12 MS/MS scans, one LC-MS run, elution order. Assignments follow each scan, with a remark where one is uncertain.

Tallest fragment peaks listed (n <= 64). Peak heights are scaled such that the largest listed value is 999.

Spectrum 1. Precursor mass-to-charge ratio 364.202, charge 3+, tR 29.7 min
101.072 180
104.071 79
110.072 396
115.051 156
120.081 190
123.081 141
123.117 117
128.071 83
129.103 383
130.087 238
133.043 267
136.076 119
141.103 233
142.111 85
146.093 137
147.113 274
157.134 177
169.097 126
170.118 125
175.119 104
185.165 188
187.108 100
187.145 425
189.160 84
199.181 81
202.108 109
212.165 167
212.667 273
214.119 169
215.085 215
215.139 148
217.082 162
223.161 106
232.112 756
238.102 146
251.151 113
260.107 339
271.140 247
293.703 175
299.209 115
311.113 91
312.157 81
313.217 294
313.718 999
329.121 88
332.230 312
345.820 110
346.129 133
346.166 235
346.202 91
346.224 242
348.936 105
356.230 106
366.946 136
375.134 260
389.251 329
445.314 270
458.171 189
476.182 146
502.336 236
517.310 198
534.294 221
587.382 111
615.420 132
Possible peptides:
* C(cam)VDTILK(gg)K (probable)
Bonds covered: 6 of 7 | From protein: G-protein coupled receptor-associated protein LMBRD2 (LMBRD2, Q68DH5) | Position in protein: 267-274
Interpreted peaks: 129.103 [y1-H2O], 130.087 [y1-NH3], 133.043 [a1], 147.113 [y1], 232.112 [a2], 260.107 [b2], 375.134 [b3], 389.251 [y2], 458.171 [b4-H2O], 476.182 [b4], 502.336 [y3], 615.420 [y4]

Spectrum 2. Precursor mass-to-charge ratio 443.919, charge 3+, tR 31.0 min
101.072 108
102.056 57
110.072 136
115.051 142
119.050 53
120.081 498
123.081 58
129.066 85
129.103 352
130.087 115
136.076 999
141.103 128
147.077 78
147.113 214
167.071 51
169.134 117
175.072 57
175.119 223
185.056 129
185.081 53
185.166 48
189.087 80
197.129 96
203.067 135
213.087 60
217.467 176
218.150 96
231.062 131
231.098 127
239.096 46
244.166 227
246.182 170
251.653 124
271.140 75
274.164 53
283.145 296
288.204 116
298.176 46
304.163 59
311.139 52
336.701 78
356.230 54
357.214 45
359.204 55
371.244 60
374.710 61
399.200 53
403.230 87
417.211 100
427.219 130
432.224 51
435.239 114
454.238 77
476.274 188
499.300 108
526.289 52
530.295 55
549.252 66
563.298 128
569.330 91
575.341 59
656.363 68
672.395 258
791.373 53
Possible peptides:
* SSK(gg)LQPVTEVK (confident)
Bonds covered: 8 of 10 | From protein: Ral GTPase-activating protein subunit alpha-1 (RALGAPA1, Q6GYQ0) | Position in protein: 1484-1494
Interpreted peaks: 101.072 [Imm-Q], 102.056 [Imm-E], 129.103 [y1-H2O], 130.087 [y1-NH3], 147.077 [a2], 147.113 [y1], 175.072 [b2], 246.182 [y2], 336.701 [y6(2+)], 357.214 [y3-H2O], 399.200 [b3-H2O], 417.211 [b3], 476.274 [y4], 530.295 [b4], 575.341 [y5], 672.395 [y6]

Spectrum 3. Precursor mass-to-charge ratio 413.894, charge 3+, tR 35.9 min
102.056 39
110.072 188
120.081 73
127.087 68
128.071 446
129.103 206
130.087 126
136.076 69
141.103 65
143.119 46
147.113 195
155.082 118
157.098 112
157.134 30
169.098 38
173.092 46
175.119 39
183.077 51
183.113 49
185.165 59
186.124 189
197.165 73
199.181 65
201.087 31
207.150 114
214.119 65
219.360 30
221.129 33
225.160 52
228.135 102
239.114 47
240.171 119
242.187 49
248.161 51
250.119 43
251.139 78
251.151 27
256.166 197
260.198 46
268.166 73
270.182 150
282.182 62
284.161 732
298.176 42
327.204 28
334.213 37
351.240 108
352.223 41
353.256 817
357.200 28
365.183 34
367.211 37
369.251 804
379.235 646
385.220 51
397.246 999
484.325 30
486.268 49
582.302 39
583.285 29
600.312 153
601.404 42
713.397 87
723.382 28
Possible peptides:
* EALNVINTHTK (probable)
Bonds covered: 7 of 10 | From protein: Signal recognition particle subunit SRP72 (SRP72, O76094) | Position in protein: 63-73
Interpreted peaks: 102.056 [a1], 110.072 [Imm-H], 129.103 [y1-H2O], 130.087 [y1-NH3], 147.113 [y1], 173.092 [a2], 183.077 [b2-H2O], 201.087 [b2], 248.161 [y2], 357.200 [y6(2+)], 367.211 [y3-H2O], 385.220 [y3], 486.268 [y4], 582.302 [y5-H2O], 583.285 [y5-NH3], 600.312 [y5], 713.397 [y6]

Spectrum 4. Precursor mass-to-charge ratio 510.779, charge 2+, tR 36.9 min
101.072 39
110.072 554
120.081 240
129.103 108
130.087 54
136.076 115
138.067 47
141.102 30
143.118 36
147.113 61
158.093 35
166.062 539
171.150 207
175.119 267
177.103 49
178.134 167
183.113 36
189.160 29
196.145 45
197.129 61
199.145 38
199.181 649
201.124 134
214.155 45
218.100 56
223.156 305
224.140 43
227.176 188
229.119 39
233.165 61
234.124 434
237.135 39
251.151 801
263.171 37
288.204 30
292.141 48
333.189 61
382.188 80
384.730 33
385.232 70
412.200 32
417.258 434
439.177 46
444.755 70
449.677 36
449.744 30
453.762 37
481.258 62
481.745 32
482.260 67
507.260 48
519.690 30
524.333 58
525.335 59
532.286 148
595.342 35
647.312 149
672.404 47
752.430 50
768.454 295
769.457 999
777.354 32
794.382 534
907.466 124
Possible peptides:
* ILFDDK(gg)R (confident)
Bonds covered: 6 of 6 | From protein: 3'-5' RNA helicase YTHDC2 (YTHDC2, Q9H6S0) | Position in protein: 642-648
Interpreted peaks: 120.081 [Imm-F], 158.093 [y1-NH3], 175.119 [y1], 199.181 [a2], 227.176 [b2], 417.258 [y2], 532.286 [y3], 647.312 [y4], 777.354 [y5-NH3], 794.382 [y5], 907.466 [y6]

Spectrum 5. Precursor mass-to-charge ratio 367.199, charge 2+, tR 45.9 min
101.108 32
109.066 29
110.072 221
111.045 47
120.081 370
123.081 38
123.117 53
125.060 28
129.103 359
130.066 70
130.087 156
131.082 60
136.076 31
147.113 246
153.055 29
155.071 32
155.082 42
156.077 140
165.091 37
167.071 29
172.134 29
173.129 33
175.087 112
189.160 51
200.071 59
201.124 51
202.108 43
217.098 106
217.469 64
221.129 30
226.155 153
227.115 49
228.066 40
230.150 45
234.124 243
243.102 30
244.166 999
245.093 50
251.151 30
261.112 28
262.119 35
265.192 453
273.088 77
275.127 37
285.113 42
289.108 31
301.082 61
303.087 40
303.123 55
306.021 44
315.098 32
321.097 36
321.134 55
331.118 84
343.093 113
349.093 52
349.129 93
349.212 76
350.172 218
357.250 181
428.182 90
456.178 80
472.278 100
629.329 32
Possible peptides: not identified

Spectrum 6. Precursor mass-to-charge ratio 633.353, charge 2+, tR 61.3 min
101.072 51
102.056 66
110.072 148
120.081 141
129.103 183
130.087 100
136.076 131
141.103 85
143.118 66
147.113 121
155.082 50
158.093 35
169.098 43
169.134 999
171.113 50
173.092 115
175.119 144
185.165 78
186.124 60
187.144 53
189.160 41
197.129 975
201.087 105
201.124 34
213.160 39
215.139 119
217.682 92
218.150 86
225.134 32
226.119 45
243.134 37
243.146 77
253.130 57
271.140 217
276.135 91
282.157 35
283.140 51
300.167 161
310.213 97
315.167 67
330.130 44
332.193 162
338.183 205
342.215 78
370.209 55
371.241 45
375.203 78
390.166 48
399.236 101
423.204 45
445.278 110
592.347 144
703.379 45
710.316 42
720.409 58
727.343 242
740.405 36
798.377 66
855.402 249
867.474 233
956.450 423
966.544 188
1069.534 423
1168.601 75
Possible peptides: not identified

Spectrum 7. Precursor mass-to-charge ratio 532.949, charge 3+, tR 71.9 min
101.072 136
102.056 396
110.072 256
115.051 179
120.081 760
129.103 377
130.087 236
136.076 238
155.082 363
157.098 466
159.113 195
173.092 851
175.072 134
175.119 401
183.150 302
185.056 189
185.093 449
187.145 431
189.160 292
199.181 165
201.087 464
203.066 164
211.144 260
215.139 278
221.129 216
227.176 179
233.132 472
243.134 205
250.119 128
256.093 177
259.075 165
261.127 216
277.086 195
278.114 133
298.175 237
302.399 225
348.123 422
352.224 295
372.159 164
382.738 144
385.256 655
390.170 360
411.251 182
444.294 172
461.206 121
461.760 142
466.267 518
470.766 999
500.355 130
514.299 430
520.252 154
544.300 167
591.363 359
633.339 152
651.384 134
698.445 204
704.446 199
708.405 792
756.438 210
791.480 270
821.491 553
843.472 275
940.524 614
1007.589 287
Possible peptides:
* AEM(ox)LESVIKNYKR (possible)
Interpreted peaks: 102.056 [Imm-E], 136.076 [Imm-Y], 173.092 [a2], 175.119 [y1], 201.087 [b2], 348.123 [b3], 372.159 [EM(ox)L-H2O internal], 390.170 [EM(ox)L internal], 411.251 [y6(2+)], 461.206 [b4], 708.405 [y5], 821.491 [y6], 1007.589 [y8]

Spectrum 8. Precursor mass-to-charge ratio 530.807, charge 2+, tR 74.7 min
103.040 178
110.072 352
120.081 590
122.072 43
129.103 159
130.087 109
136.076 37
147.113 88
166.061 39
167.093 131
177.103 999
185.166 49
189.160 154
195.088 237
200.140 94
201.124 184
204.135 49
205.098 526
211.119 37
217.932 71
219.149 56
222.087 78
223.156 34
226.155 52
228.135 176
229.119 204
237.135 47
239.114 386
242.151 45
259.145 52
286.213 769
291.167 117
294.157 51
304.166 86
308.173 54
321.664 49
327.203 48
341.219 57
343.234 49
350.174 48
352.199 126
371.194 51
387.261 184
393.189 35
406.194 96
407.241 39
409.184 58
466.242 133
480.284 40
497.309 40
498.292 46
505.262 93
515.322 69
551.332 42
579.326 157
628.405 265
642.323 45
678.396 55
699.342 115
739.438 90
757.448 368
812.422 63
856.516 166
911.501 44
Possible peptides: no peptide assigned

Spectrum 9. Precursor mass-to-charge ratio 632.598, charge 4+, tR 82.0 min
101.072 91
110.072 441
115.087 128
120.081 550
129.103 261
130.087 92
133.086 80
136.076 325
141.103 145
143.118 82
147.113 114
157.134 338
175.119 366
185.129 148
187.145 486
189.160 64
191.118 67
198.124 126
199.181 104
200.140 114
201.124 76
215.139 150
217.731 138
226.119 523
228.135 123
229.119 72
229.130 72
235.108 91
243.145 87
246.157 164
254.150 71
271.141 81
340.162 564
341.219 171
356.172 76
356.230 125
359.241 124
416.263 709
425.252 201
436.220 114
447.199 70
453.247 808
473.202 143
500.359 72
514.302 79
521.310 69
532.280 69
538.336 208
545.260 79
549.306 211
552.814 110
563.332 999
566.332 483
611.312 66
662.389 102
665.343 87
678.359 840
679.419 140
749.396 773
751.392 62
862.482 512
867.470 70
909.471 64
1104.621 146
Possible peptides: unassigned

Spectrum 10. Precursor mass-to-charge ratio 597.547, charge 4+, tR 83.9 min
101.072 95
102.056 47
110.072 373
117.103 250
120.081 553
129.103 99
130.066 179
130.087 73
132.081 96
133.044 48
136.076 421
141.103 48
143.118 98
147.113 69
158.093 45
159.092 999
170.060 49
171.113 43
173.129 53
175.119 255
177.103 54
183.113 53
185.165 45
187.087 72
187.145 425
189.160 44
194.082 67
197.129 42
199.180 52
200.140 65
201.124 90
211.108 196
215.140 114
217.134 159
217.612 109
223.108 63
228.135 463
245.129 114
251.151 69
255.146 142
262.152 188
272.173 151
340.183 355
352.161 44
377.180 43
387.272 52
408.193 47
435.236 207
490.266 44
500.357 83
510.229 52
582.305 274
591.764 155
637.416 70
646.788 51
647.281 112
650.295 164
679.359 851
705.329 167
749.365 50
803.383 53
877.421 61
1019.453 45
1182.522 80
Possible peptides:
* VQYSESNHLHVDLWPFYPR (probable)
Bonds covered: 7 of 18 | From protein: Ribitol 5-phosphate transferase FKRP (FKRP, Q9H9S5) | Position in protein: 405-423
Interpreted peaks: 101.072 [Imm-Q], 102.056 [Imm-E], 110.072 [Imm-H], 120.081 [Imm-F], 136.076 [Imm-Y], 158.093 [y1-NH3], 159.092 [Imm-W], 175.119 [y1], 200.140 [a2], 211.108 [b2-NH3], 217.134 [PF-CO internal], 228.135 [b2], 245.129 [PF internal], 251.151 [HL internal], 255.146 [y2-NH3], 272.173 [y2], 340.183 [y5(2+)], 352.161 [HVD internal], 408.193 [PFY internal], 435.236 [y3], 582.305 [y4], 679.359 [y5], 705.329 [b12(2+)]

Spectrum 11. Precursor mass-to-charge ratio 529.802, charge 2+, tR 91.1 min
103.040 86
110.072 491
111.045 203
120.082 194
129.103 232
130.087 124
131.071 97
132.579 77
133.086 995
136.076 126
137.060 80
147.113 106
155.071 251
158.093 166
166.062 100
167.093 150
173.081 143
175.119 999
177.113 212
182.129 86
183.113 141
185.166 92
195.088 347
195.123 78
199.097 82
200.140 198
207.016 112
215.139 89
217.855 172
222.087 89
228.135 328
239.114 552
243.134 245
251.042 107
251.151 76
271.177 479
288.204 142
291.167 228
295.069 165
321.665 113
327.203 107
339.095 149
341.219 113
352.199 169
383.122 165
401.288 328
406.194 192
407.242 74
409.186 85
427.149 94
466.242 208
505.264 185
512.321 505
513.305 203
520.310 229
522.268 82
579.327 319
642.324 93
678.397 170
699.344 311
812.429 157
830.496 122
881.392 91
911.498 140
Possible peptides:
* KAALEK(gg)ER (possible)
Interpreted peaks: 158.093 [y1-NH3], 175.119 [y1], 182.129 [b2-H2O], 183.113 [b2-NH3], 200.140 [b2], 271.177 [b3], 513.305 [b5]

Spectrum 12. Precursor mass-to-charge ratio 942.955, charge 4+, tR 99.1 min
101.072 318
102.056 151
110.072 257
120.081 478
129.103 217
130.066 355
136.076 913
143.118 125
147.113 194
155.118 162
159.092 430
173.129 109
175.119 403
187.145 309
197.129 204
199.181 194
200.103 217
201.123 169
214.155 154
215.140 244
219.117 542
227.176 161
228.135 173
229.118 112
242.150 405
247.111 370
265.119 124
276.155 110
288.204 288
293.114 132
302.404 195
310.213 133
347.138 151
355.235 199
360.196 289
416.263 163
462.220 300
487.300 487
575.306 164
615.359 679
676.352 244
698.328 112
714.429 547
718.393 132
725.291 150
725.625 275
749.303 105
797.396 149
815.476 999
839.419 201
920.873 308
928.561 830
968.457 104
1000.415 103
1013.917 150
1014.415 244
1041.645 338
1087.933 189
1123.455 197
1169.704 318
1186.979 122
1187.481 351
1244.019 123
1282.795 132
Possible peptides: no peptide assigned

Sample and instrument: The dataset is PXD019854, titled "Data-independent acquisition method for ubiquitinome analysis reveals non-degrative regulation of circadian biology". The sample was obtained from Homo sapiens. The study develops a data-independent acquisition workflow for antibody-enriched diGly (ubiquitin remnant) peptides and applies it to TNF signaling and the circadian ubiquitinome in human cell lines. Conditions of this sample: strain: U2OS; material: cells; treatment: MG132 (proteasome inhibitor); dose: 10 µM; time: 4 h; medium: DMEM with 10% fetal bovine serum; extract: diGly (K-ε-GG) antibody enrichment; fraction: pool P2. Peptides were generated by digestion with trypsin. Which instrument and fragmentation? Q Exactive and HCD.